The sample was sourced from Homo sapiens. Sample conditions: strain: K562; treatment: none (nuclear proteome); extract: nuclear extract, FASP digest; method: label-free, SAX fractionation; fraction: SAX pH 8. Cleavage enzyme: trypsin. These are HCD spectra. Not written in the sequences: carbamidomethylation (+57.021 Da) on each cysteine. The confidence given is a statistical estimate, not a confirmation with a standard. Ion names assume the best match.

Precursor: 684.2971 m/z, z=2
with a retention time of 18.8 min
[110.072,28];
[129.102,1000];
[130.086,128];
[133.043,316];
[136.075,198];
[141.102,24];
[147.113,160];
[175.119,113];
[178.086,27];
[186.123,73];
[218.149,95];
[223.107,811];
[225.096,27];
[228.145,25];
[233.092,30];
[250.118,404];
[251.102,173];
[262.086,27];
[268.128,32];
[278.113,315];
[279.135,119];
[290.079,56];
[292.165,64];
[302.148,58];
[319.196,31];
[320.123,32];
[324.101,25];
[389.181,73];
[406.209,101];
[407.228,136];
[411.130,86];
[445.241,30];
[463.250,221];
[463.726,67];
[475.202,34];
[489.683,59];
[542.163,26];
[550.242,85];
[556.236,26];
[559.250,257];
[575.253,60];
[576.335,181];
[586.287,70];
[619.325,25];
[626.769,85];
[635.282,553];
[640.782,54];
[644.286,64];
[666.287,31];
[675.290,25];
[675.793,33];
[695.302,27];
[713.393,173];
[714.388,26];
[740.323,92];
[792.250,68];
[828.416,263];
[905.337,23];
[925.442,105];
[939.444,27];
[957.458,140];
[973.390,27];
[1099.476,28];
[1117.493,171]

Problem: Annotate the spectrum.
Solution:
147.113 → y1 +K
218.149 → y2 +A
319.196 → y3 +T
463.250 → y5 +GS
576.335 → y6 +L
713.393 → y7 +H
828.416 → y8 +N[+0.9840]
957.458 → y9 +E
1117.493 → y10 +C
559.250 → y10^2
640.782 → y11^2 +Y
251.102 → b2 +SY
411.130 → b3 +C
792.250 → b6 +EN[+0.9840]H
905.337 → b7 +L
129.102 → y1-H2O
130.086 → y1-NH3
445.241 → y5-H2O
939.444 → y9-H2O
1099.476 → y10-H2O
550.242 → y10-H2O^2
233.092 → b2-H2O
223.107 → a2
675.290 → prec-H2O^2
675.793 → prec-NH3^2
262.086 → internal-CE-CO
290.079 → internal-CE
324.101 → internal-YC
542.163 → internal-CEN[+0.9840]H
110.072 → imm H
133.043 → imm C(cam)
136.075 → imm Y

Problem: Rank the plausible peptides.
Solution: SYCEN[+0.9840]HLGSTAK, 99%